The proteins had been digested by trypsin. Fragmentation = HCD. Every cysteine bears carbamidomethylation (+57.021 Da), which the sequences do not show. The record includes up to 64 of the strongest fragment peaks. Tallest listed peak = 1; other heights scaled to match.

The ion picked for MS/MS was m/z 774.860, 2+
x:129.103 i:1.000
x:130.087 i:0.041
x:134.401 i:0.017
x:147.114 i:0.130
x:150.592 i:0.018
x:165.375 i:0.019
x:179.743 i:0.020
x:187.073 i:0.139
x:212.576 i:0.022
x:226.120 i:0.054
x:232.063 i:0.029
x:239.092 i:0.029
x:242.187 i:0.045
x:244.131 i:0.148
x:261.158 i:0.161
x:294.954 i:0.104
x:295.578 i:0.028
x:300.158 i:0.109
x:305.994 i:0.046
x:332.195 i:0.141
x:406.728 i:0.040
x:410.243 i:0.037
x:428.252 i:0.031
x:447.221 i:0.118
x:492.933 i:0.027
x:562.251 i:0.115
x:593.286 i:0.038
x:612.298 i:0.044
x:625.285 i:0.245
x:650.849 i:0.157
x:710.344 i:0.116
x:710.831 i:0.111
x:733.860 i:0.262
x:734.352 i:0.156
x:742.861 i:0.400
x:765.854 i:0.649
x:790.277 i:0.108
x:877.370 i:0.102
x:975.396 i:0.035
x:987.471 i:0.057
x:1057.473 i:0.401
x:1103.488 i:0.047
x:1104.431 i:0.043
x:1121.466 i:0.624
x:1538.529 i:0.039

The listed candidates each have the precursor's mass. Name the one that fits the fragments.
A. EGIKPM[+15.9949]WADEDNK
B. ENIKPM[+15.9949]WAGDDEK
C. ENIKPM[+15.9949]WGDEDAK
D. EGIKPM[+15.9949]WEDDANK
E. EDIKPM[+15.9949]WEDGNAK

Option D. Matched b and y ions stand at 9 for A, 2 for B, 2 for C, 13 for D and 3 for E.

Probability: 0.99
Explained peaks: 129.103 is y1-H2O+; 130.087 is y1-NH3+; 147.114 is y1+; 187.073 is b2+; 242.187 is int IK; 244.131 is y2-NH3+; 261.158 is y2+; 300.158 is b3+; 332.195 is y3+; 410.243 is b4-H2O+; 428.252 is b4+; 447.221 is y4+; 562.251 is y5+; 593.286 is y10-CH4SO++; 625.285 is y10++; 710.344 is y12++; 742.861 is precursor-CH4SO++; 765.854 is precursor-H2O++; 790.277 is int PM[+15.9949]WEDD; 877.370 is y7+; 987.471 is b8+; 1057.473 is y9-CH4SO+; 1104.431 is y9-NH3+; 1121.466 is y9+